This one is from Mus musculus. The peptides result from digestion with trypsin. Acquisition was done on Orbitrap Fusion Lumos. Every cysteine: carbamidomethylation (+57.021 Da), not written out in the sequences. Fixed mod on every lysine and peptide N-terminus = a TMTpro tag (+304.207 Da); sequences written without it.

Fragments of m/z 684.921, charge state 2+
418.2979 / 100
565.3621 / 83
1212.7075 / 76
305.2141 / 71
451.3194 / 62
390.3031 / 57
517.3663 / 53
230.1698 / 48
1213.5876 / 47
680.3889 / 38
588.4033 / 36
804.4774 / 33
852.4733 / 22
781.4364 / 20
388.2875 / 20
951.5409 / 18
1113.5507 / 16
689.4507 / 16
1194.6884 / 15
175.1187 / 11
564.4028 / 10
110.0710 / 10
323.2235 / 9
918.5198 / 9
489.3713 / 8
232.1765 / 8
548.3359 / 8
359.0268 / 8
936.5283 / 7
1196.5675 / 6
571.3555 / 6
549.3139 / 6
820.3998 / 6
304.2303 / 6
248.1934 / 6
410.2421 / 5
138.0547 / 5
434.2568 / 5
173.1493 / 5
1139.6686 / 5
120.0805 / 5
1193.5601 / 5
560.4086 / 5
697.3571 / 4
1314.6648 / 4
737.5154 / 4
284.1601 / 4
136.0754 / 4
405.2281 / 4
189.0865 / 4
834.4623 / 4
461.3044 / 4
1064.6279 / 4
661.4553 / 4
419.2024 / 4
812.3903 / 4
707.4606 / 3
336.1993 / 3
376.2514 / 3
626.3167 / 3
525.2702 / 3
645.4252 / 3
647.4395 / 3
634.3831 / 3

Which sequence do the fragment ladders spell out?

Converting the precursor at m/z 684.921 (2+) to neutral mass gives 1367.827 Da.

From a start of water plus a proton (19.018), the y ions read from the C-terminal end:
y1 451.3194: +432.3016 = K(+304.21)
y2 565.3621: +114.0427 = N
y3 680.3889: +115.0268 = maybe D
y4 781.4364: +101.0475 = T
y5 852.4733: +71.0369 = A
y6 951.5409: +99.0676 = V
MH+ exceeds the last y ion by 417.29, corresponding to L/I with the terminal +304.21

Beginning at a proton (1.007), read the b ions from the N-terminus:
b1 418.2979: +417.2906 = L/I with the terminal +304.21
b2 517.3663: +99.0684 = V
b3 588.4033: +71.0370 = A
b4 689.4507: +101.0474 = T
b5 804.4774: +115.0267 = maybe D
b6 918.5198: +114.0424 = N
Going from the last b ion to the whole peptide (MH+ minus water): 432.30 = K(+304.21)

Sequence with mass gaps: LVAT<115.0267>NK. Any L could be I.

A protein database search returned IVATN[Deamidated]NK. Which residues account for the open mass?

N[Deamidated] accounts for the 115.0267 gap (calc. 115.027).
The whole peptide comes to 1367.827 Da, against 1367.827 measured.

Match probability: 99%
Fragment assignments: [(305.2141, "cleaved tag"), (390.3031, "a1"), (418.2979, "b1"), (451.3194, "y1"), (489.3713, "a2"), (517.3663, "b2"), (548.3359, "y2-NH3"), (560.4086, "a3"), (565.3621, "y2"), (588.4033, "b3"), (661.4553, "a4"), (680.3889, "y3"), (689.4507, "b4"), (781.4364, "y4"), (804.4774, "b5"), (834.4623, "y5-H2O"), (852.4733, "y5"), (918.5198, "b6"), (951.5409, "y6")]